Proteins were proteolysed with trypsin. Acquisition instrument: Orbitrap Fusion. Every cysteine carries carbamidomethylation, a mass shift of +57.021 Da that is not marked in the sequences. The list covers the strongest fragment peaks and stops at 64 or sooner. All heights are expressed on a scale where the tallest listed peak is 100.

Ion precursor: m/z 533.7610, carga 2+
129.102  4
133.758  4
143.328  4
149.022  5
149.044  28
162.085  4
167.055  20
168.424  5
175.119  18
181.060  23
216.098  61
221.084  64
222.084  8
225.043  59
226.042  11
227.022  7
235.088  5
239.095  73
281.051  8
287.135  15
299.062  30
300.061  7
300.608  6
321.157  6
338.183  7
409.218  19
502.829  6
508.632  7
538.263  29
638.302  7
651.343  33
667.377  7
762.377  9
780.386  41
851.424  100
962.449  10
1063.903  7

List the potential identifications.
SQAEIEAYR (prob. 99%)

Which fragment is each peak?
y(1) 175.12
y(2) 338.18
y(3) 409.22
y(4) 538.26
y(5) 651.34
y(6) 780.39
y(7) 851.42
b(2) 216.10
b(3) 287.14
y(2)-NH3 321.16
y(6)-H2O 762.38
y(8)-NH3 962.45

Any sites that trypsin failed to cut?
There are none.

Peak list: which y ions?
y1, y2, y3, y4, y5, y6 and y7.

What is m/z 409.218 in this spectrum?
The ion y(3) accounts for m/z 409.218: the last 3 residues (AYR), charge 1+.

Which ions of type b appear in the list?
b2 and b3.